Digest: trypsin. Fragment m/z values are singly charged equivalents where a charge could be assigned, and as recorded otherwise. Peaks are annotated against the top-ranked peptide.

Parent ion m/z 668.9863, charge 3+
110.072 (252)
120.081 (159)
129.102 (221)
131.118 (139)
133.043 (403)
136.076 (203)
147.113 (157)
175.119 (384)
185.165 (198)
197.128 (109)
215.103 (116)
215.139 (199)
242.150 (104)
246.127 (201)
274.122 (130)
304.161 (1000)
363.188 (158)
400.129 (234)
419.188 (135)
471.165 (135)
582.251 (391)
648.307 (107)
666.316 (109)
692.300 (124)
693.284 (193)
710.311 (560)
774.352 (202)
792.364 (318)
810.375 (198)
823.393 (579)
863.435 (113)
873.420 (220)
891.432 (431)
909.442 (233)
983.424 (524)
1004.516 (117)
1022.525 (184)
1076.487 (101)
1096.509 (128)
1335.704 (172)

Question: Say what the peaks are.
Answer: {"y1": 175.12, "y2": 304.16, "y3": 419.19, "y4": 582.25, "y5": 710.31, "y6": 823.39, "y7": 983.42, "y8": 1096.51, "b6": 666.32, "b8": 810.38, "b9": 909.44, "b10": 1022.53, "y5-H2O": 692.30, "y5-NH3": 693.28, "b6-H2O": 648.31, "b8-H2O": 792.36, "b9-H2O": 891.43, "b10-H2O": 1004.52, "a2": 215.14, "int LQ": 242.15, "int LC[Carbamidomethyl]-CO": 246.13, "int LC[Carbamidomethyl]": 274.12, "H immonium": 110.07, "C(cam) immonium": 133.04, "Y immonium": 136.08}

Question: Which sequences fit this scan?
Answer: ELQGHTGSVLC[Carbamidomethyl]LQYDER (99%)

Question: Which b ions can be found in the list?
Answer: b6, b8, b9 and b10.

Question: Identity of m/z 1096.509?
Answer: The m/z 1096.509 peak is y8, meaning the last 8 residues (LCLQYDER), charge 1+.